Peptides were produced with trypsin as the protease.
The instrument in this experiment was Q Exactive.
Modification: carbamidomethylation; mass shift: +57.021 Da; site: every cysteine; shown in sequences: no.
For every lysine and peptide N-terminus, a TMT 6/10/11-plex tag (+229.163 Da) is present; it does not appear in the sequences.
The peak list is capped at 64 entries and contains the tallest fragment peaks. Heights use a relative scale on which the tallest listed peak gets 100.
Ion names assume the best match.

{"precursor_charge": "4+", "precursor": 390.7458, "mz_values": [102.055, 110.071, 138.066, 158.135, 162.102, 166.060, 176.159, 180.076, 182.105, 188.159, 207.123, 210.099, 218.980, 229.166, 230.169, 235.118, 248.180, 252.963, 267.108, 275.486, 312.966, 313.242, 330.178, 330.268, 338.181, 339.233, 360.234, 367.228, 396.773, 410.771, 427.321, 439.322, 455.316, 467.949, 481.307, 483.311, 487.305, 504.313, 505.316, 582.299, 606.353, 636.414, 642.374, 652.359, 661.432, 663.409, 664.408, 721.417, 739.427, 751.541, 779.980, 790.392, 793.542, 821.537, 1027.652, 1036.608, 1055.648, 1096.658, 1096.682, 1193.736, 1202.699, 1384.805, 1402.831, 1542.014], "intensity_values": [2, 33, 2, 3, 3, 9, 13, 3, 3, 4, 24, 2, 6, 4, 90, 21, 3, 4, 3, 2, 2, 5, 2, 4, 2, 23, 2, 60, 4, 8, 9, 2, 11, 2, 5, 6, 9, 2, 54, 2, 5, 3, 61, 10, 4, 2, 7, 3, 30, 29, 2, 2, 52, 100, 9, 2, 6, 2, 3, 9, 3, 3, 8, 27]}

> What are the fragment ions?
- 505.316: y2 +EK
- 642.374: y3 +H
- 739.427: y4 +P
- 1096.682: y5 +K
- 1193.736: y6 +P
- 367.228: b1 +H
- 821.537: b3 +PK
- 1055.648: b5 +PH
- 487.305: y2-18
- 721.417: y4-18
- 339.233: a1
- 793.542: a3
- 1027.652: a5
- 207.123: internal PH-28
- 235.118: internal PH
- 267.108: internal HE
- 427.321: internal PK-28
- 455.316: internal PK
- 102.055: E immonium
- 110.071: H immonium
- 230.169: tag ion

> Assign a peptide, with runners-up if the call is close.
HPKPHEK
P(correct): 99%

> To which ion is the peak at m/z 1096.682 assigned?
The identity of the m/z 1096.682 peak is y5: the last 5 residues (KPHEK), charge 1+.

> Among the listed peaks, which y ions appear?
y2, y3, y4, y5 and y6.

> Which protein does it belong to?
RNB domain-containing protein (NEMVEDRAFT_v1g21213, A7S1B6), residues 527 to 533.